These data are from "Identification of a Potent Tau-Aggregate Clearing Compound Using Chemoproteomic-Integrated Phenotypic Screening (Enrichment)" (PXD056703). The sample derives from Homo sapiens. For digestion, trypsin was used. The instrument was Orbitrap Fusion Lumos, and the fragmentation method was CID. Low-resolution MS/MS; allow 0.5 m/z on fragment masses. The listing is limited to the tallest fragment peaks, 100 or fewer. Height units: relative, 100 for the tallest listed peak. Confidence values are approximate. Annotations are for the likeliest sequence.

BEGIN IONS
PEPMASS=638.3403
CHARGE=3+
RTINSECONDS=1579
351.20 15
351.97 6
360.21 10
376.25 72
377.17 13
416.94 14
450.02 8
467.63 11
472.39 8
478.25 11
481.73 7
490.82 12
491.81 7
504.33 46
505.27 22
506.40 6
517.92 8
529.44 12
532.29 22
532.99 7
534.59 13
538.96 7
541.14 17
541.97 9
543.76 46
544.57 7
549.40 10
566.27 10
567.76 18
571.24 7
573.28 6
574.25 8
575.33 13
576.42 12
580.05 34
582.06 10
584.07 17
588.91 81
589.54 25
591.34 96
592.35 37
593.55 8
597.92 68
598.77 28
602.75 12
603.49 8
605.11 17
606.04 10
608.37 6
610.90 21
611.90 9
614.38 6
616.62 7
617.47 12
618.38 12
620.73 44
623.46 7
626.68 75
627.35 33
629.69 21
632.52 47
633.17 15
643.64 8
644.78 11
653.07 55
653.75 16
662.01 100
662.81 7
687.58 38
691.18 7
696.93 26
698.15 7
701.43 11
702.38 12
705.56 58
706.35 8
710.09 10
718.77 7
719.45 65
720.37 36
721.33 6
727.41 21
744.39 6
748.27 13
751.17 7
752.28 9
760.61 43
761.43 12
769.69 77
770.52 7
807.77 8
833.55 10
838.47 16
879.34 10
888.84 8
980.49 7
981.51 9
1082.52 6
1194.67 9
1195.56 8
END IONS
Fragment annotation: y_1+ +K(tmt) at 376.25 | y_2+ +Q at 504.33 | y_3+ +S at 591.34 | y_4+ +Q at 719.45 | y_4++ at 360.21 | y_6++ +TL at 467.63 | b_6+ at 833.55 | b_7+ +M(ox) at 980.49 | b_7++ at 490.82 | b_9+ +TL at 1194.67 | b_9++ at 597.92 | b_10++ +Q at 662.01 | b_11++ +S at 705.56 | b_12++ +Q at 769.69 | y_3-H2O+ at 573.28 | y_4-H2O+ at 701.43 | y_4-NH3+ at 702.38 | b_4-NH3+ at 614.38 | b_9-H2O++ at 588.91 | y_5++ or b_6++ at 416.94 | y_7++ or b_8++ at 541.14 | precursor-H2O+++ at 632.52 | y_1+ isotope at 377.17 | y_3+ isotope at 592.35 | y_4+ isotope at 720.37 | b_9+ isotope at 1195.56
Leading candidate: K(tmt)GTDDSM(ox)TLQSQK(tmt)
Confidence: 70%
Alternative assignments: (tmt)-KGTDDSM(ox)TLQSQK(tmt) (15%)
The site of the modification is ambiguous.
Source protein: Histone deacetylase complex subunit SAP18 (SAP18, O00422) | Position in protein: 114-126 | Organism: Homo sapiens